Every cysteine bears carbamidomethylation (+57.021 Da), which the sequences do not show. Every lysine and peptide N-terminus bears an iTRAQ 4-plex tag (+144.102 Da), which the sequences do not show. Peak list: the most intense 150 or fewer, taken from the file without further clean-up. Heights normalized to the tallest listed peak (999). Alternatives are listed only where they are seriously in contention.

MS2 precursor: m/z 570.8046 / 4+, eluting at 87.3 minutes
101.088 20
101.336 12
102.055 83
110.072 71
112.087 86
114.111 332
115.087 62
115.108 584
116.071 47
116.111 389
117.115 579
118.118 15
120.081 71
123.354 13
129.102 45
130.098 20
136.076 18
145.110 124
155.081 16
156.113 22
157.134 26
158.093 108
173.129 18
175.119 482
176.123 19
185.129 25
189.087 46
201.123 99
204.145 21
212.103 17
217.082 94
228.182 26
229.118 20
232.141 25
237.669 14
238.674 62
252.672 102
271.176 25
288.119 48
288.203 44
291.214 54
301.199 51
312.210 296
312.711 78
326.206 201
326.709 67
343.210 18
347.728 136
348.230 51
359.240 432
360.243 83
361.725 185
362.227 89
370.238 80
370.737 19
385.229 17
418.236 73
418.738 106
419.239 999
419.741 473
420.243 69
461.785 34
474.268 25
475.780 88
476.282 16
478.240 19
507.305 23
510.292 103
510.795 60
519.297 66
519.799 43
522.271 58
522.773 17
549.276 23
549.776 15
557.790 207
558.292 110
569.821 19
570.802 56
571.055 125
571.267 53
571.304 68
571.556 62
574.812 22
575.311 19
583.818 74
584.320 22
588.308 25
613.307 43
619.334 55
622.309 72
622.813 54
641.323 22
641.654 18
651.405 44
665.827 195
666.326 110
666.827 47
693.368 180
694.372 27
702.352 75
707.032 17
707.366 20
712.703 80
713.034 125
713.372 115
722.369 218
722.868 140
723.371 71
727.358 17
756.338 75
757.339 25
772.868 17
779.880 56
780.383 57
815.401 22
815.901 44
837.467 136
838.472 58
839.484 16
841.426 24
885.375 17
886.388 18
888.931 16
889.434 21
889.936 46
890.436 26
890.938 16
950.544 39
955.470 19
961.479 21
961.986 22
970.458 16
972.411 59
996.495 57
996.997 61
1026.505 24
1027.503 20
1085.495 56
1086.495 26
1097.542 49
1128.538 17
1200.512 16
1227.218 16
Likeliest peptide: SKFADLSEAANRNNDALR
Assignment confidence: 99%
Formula: C90[13C]6H158N30[15N]2O32
Calculated mass: 2279.1862 Da
Matched intensity: 77%
Cleavages seen: 15 of 17
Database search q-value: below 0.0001
Protein: Vimentin (Vim, P20152)
Protein positions: 293-310
Order not fixed by the main ion series: A10-R12
Identified fragments:
m/z 419.239: b5^2+
m/z 115.108: reporter
m/z 117.115: reporter
m/z 175.119: y1
m/z 419.741: b5^2+ iso1
m/z 359.240: y3
m/z 116.111: reporter
m/z 114.111: reporter
m/z 722.369: y13^2+
m/z 557.790: y10^2+
m/z 326.206: b3^2+
m/z 665.827: y12^2+
m/z 361.725: b4^2+
m/z 722.868: y13^2+ iso1
m/z 837.467: b5
m/z 571.055: precursor^4+ iso1
m/z 145.110: cleaved tag
m/z 666.326: y12^2+ iso1
m/z 558.292: y10^2+ iso1
m/z 158.093: y1-NH3
m/z 510.292: b7-H2O^2+
m/z 252.672: b2^2+
m/z 201.123: int(LS)
m/z 217.082: int(SE)
m/z 362.227: b4^2+ iso1
m/z 475.780: b6^2+
m/z 112.087: R-NH3 immonium
m/z 102.055: E immonium
m/z 360.243: y3 iso1
m/z 702.352: y6
m/z 583.818: b8^2+
m/z 622.309: y11^2+
m/z 120.081: F immonium
m/z 723.371: y13^2+ iso2
m/z 420.243: b5^2+ iso2
m/z 571.304: precursor^4+ iso2
m/z 326.709: b3^2+ iso1
m/z 519.297: b7^2+
m/z 571.556: precursor^4+ iso3
m/z 510.795: b7-H2O^2+ iso1
m/z 838.472: b5 iso1
m/z 522.271: y9^2+
m/z 780.383: y14^2+ iso1
m/z 570.802: precursor^4+
m/z 779.880: y14^2+
m/z 619.334: b9^2+
m/z 622.813: y11^2+ iso1
m/z 1097.542: y10-NH3
m/z 288.119: int(SEA)
m/z 666.827: y12^2+ iso2
m/z 189.087: int(SE-CO)
m/z 288.203: y2
m/z 651.405: b3
m/z 613.307: y11-H2O^2+
m/z 519.799: b7^2+ iso1
m/z 950.544: b6
m/z 157.134: int(AL-CO)
m/z 588.308: y5
m/z 474.268: y4
m/z 232.141: b1
m/z 185.129: int(AL)
m/z 271.176: y2-NH3
m/z 841.426: y7-NH3
m/z 1026.505: y9-NH3
m/z 549.276: y10-NH3^2+
m/z 961.986: b15^2+ iso1
m/z 584.320: b8^2+ iso1
m/z 815.401: y15^2+
m/z 574.812: b8-H2O^2+
m/z 641.323: b15^3+
m/z 961.479: b15^2+
m/z 889.434: y16^2+ iso1
m/z 204.145: a1
m/z 1027.503: y9-NH3 iso1
m/z 229.118: int(DL)
m/z 176.123: y1 iso1
m/z 478.240: y8-NH3^2+
m/z 575.311: b8-H2O^2+ iso1
m/z 955.470: y8-NH3
m/z 641.654: b15^3+ iso1
m/z 173.129: int(LS-CO)
m/z 522.773: y9^2+ iso1
m/z 888.931: y16^2+
m/z 476.282: b6^2+ iso1
m/z 549.776: y10-NH3^2+ iso1
m/z 118.118: reporter iso1

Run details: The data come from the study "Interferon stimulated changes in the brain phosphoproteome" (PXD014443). Sample species: Mus musculus. Conditions of this sample: material: primary astrocytes; extract: singly phosphorylated peptides; fraction: 2. Protease used: trypsin. Acquired on Q Exactive.